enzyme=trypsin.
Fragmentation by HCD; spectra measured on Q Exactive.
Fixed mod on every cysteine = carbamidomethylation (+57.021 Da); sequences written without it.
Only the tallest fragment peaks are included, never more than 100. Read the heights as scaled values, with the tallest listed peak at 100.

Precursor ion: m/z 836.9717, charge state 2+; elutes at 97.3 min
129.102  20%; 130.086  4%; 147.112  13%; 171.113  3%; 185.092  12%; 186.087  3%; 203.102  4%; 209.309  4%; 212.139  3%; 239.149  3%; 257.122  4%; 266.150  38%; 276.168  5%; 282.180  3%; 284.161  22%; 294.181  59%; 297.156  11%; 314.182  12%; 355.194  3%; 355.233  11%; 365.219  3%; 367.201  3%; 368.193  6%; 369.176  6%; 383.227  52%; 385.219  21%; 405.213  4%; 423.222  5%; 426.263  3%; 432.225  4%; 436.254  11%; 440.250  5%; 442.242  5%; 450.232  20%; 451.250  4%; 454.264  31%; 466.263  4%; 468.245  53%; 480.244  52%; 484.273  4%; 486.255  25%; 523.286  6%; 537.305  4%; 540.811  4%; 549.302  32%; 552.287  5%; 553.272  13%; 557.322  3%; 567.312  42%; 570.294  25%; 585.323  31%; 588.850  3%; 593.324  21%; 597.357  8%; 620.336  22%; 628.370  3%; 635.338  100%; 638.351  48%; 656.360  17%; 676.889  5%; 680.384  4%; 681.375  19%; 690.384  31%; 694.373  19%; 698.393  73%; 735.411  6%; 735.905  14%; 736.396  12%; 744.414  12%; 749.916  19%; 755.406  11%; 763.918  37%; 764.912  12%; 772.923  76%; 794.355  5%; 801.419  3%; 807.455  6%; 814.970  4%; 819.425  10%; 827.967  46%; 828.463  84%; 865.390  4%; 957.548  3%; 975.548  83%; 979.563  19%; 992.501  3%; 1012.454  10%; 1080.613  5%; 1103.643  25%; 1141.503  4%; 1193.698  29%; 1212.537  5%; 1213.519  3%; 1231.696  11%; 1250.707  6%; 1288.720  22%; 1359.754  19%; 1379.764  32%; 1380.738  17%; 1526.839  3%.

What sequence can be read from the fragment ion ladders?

From precursor m/z 836.9717 and charge 2+, the neutral mass comes to 1671.929 Da.

y series, C-terminal end first, starting from the mass of water plus a proton (19.018):
y1 147.112: +128.094 = K
y2 294.181: +147.069 = F
y3 423.222: +129.041 = E
y4 480.244: +57.022 = G
y5 593.324: +113.080 = L/I
y6 694.373: +101.049 = T
y7 807.455: +113.082 = L/I
y9 975.548: +168.093 = a gap that could be A + P
y10 1103.643: +128.095 = K
y11 1231.696: +128.053 = Q
y12 1288.720: +57.024 = G
y13 1359.754: +71.034 = A
Remainder from the last y ion to MH+: 313.18 = a gap, not read here

b series | from N-terminus | start H+ (1.007):
b 314.182: +313.175 = a gap, not read here
b 385.219: +71.037 = A
b 442.242: +57.023 = G
b 570.294: +128.052 = Q
b 698.393: +128.099 = K
b 979.563: +281.170 = a gap, not read here
b 1080.613: +101.050 = T
b 1193.698: +113.085 = L/I
b 1250.707: +57.009 = G
b 1379.764: +129.057 = E
b 1526.839: +147.075 = F
Gap from the last b ion to MH+ - H2O: 128.09 = K

That gives [313.175 Da]AGQK[168.093 Da]LTLGEFK; these steps do not settle the rest. Any L could be I.

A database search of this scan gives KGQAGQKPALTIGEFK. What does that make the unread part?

313.175: KGQ, 313.175 by calculation
168.093: PA, 168.090 by calculation
Its calculated mass is 1671.931 Da, and the precursor gives 1671.929.

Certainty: almost certain
Explained peaks:
147.112,y1 +K
294.181,y2 +F
423.222,y3 +E
480.244,y4 +G
593.324,y5 +I
694.373,y6 +T
807.455,y7 +L
975.548,y9 +PA
1103.643,y10 +K
1231.696,y11 +Q
1288.720,y12 +G
1359.754,y13 +A
680.384,y13++
744.414,y14++ +Q
772.923,y15++ +G
314.182,b3 +KGQ
385.219,b4 +A
442.242,b5 +G
570.294,b6 +Q
698.393,b7 +K
979.563,b10 +PAL
1080.613,b11 +T
540.811,b11++
1193.698,b12 +I
597.357,b12++
1250.707,b13 +G
1379.764,b14 +E
690.384,b14++
1526.839,b15 +F
763.918,b15++
129.102,y1-H2O
130.086,y1-NH3
276.168,y2-H2O
405.213,y3-H2O
957.548,y9-H2O
735.411,y14-H2O++
735.905,y14-NH3++
297.156,b3-NH3
368.193,b4-NH3
552.287,b6-H2O
553.272,b6-NH3
681.375,b7-NH3
755.406,b15-NH3++
827.967,parent-H2O++
828.463,parent-NH3++
171.113,IG internal
186.087,GQ internal
257.122,GQA internal
282.180,PAL internal
383.227,PALT internal